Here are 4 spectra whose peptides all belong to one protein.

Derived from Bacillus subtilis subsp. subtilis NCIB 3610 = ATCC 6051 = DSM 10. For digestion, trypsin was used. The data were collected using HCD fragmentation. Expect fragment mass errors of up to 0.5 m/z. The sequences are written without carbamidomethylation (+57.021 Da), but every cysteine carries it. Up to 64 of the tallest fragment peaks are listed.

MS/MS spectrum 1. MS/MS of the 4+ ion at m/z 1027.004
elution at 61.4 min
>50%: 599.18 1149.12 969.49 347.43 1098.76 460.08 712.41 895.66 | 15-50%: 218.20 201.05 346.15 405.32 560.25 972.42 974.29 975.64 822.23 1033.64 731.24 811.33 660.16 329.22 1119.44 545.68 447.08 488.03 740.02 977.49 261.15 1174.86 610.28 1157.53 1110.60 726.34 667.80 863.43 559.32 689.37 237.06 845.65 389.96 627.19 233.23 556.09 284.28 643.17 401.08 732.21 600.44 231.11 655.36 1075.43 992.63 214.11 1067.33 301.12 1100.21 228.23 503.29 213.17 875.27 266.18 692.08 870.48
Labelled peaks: y2+ +AK (218.20) | y4+ +IE (460.08) | y5+ +V (559.32) | y6+ +T (660.16) | y7+ +A (731.24) | y9+ +QL (972.42) | y12++ +AEH (655.36) | y16++ (895.66) | y18++ +EF (1033.64) | y18+++ (689.37) | b2+ +VT (201.05) | b9+ (1075.43) | y6-NH3+ (643.17) | b10-NH3+ (1157.53)
Peptide: VTYPSVYHQVYNTSGLTEEFM(ox)SFVAEHQLATVIEAK
Estimated probability: 0.99
Other contenders: none

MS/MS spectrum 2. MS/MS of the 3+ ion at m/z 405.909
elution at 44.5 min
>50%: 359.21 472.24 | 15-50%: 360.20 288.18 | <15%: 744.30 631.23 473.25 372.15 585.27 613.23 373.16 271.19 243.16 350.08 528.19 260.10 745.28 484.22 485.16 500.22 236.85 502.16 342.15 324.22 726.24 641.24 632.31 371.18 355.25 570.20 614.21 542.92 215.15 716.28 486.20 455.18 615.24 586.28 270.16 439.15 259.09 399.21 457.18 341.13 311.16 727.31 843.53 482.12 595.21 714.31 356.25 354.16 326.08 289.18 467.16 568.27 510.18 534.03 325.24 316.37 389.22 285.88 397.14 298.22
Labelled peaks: y2+ +IR (288.18) | y3+ +A (359.21) | y4+ +I (472.24) | y5+ +L (585.27) | y6+ +E (714.31) | y9++ +KIE (542.92) | b2+ +MK (260.10) | b4+ +IE (502.16) | b5+ +E (631.23) | b6+ +L (744.30) | y2-H2O+ (270.16) | y3-H2O+ (341.13) | y3-NH3+ (342.15) | b4-H2O+ (484.22) | b5-H2O+ (613.23) | y3+ isotope (360.20) | y4+ isotope (473.25) | y5+ isotope (586.28) | b5+ isotope (632.31) | b6+ isotope (745.28)
Peptide: MKIEELIAIR
Estimated probability: 0.99
Other contenders: none

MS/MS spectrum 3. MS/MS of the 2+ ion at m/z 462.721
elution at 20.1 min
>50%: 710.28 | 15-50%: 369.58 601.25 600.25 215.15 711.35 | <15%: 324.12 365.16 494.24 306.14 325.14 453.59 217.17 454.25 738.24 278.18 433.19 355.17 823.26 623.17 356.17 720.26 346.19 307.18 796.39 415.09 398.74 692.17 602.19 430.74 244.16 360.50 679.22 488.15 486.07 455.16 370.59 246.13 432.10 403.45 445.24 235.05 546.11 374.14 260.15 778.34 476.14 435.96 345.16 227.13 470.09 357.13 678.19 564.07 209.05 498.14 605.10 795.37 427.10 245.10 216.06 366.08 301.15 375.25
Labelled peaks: y2+ +MK (278.18) | y3+ +S (365.16) | y4+ +E (494.24) | y5+ +E (623.17) | y6+ +S (710.28) | b2+ +TL (215.15) | b7+ (778.34) | y2-H2O+ (260.15) | prec-H2O++ (453.59) | y3+ isotope (366.08) | y6+ isotope (711.35)
Peptide: TLSEESMK
Estimated probability: 0.99
Other contenders: none

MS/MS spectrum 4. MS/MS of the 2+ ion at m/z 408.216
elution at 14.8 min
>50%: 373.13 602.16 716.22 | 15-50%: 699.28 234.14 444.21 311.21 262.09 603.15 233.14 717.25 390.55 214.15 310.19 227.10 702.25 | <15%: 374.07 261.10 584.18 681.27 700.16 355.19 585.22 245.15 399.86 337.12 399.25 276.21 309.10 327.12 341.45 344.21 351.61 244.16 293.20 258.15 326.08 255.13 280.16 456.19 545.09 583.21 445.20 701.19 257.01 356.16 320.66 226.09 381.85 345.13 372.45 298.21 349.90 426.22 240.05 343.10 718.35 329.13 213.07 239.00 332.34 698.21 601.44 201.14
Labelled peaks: y2+ +EK (276.21) | y3+ +P (373.13) | y4+ +A (444.21) | y6+ +GT (602.16) | y7+ +N (716.22) | b2+ +VN (214.15) | y2-H2O+ (258.15) | y6-H2O+ (584.18) | y7-H2O+ (698.21) | b4-NH3+ or y3-H2O+ (355.19) | prec-H2O++ (399.25) | y3+ isotope (374.07) | y4+ isotope (445.20) | y6+ isotope (603.15) | y7+ isotope (717.25)
Peptide: VNGTAPEK
Estimated probability: 0.99
Other contenders: none

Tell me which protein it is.
N-acetyldiaminopimelate deacetylase (ykuR, O34916).

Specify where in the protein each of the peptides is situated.
MKIEELIAIR (1-10), VNGTAPEK (55-62), TLSEESMK (251-258), VTYPSVYHQVYNTSGLTEEFMSFVAEHQLATVIEAK (281-316).

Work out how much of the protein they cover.
Coverage = 62/374 residues = 17%.